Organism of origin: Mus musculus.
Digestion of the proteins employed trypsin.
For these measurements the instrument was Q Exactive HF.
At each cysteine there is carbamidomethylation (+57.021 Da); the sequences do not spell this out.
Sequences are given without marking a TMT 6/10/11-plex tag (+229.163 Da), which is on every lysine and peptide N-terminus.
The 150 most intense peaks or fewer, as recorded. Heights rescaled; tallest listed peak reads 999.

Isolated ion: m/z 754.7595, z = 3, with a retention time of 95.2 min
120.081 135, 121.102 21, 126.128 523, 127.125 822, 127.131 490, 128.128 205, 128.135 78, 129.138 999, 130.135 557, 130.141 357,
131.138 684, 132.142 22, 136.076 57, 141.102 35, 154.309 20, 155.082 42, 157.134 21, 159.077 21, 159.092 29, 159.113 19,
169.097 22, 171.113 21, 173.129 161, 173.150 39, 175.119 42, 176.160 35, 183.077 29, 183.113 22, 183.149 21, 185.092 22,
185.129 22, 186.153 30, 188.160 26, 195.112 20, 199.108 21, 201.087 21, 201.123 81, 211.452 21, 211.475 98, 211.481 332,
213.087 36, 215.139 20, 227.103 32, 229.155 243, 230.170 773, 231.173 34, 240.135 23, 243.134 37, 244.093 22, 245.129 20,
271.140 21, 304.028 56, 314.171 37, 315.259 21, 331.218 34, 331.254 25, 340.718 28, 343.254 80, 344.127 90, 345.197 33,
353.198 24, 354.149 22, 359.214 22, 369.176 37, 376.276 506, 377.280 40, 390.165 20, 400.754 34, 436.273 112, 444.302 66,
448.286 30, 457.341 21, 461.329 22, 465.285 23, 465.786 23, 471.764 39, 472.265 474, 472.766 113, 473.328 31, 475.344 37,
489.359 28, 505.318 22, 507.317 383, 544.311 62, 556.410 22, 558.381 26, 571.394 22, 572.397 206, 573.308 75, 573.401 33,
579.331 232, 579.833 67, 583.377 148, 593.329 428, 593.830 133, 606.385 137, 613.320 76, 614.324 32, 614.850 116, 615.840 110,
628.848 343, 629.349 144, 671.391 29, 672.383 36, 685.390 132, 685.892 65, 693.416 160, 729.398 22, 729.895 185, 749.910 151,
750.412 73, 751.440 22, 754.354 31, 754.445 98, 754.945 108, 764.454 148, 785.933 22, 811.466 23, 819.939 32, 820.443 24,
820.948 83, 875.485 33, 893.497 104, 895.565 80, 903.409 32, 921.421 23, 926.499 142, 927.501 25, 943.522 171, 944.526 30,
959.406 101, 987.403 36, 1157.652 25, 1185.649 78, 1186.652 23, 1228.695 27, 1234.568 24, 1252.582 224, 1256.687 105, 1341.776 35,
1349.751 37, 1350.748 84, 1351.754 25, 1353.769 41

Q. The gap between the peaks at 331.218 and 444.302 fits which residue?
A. Subtraction gives 113.084, which matches the residue mass of leucine or isoleucine (L/I) (113.084).

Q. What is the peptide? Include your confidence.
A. TIRPMDIEAIEASVMK
Estimated probability: 99%

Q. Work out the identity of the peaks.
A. y1+ = 376.276; y2+ = 507.317; y3+ = 606.385; y4+ = 693.416; y5+ = 764.454; y6+ = 893.497; b1+ = 331.218; b2+ = 444.302; b6+ = 943.522; b6++ = 472.265; b8+ = 1185.649; b8++ = 593.329; b9+ = 1256.687; b9++ = 628.848; b10++ = 685.390; b11++ = 749.910; y6-H2O+ = 875.485; b3-NH3+ = 583.377; b4-NH3++ = 340.718; b5-NH3+ = 811.466; b6-NH3+ = 926.499; b13-H2O++ = 819.939; a8+ = 1157.652; a9+ = 1228.695; internal-AI-CO = 157.134; internal-AS = 159.077; internal-EA-H2O = 183.077; internal-AI = 185.129; internal-EA = 201.087; internal-IE-CO = 215.139; internal-IE = 243.134; internal-IEA = 314.171; internal-PMD = 344.127; intact tag = 230.170; tag reporter = 126.128; tag reporter = 127.125; tag reporter = 127.131; tag reporter = 128.128; tag reporter = 128.135; tag reporter = 129.138; tag reporter = 130.135; tag reporter = 130.141; tag reporter = 131.138; tag reporter M+1 = 132.142; intact tag M+1 = 231.173; y1+ M+1 = 377.280; b6++ M+1 = 472.766; b8++ M+1 = 593.830; b9++ M+1 = 629.349; b10++ M+1 = 685.892; b11++ M+1 = 750.412; b13-H2O++ M+1 = 820.443; b6-NH3+ M+1 = 927.501; b6+ M+1 = 944.526; b8+ M+1 = 1186.652

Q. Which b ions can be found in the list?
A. b1, b2, b6, b8, b9, b10 and b11.

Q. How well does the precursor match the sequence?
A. The calculated value is m/z 754.7582, and the resulting error is +1.7 ppm.

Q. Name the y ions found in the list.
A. y1, y2, y3, y4, y5 and y6.